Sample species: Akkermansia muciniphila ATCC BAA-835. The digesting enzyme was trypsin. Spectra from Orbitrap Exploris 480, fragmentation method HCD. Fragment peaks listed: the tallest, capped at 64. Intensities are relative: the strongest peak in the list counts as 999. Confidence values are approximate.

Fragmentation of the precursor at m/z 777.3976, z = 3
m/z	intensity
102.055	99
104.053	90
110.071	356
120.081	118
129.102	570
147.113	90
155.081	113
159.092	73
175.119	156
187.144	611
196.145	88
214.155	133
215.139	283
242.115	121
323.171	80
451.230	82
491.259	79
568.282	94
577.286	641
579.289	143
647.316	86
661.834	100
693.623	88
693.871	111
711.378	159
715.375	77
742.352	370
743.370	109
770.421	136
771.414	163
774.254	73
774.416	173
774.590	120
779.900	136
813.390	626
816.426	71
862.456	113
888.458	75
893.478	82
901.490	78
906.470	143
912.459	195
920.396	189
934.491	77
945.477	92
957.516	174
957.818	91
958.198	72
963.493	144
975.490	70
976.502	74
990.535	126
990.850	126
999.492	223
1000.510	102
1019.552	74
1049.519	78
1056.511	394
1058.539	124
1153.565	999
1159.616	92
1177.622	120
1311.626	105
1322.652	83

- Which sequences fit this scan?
  TLFTKNGGSIGTPGSVAYQFER
Probability correct: 99%
Runners-up: none

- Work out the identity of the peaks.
  immonium E 102.055
immonium F 120.081
internal-PG 155.081
y1 175.119
a2 187.144
b2 215.139
internal-PGS 242.115
y3 451.230
internal-FTKN 491.259
y10-18(2+) 568.282
y10(2+) 577.286
y4 579.289
y12-18(2+) 647.316
y5 742.352
y6 813.390
b9-18 888.458
b9 906.470
y7 912.459
y8 999.492
b10 1019.552
y20-18(2+) 1049.519
y9 1056.511
y10 1153.565
b12-18 1159.616
b12 1177.622
y12 1311.626

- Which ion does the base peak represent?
  Identity of m/z 1153.565: y10 - the last 10 residues (PGSVAYQFER), charge 1+.

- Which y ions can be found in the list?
  y1, y3, y4, y5, y6, y7, y8, y9, y10 and y12.

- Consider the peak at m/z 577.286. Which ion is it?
  You are looking at y10(2+) at m/z 577.286, which corresponds to the last 10 residues (PGSVAYQFER), charge 2+.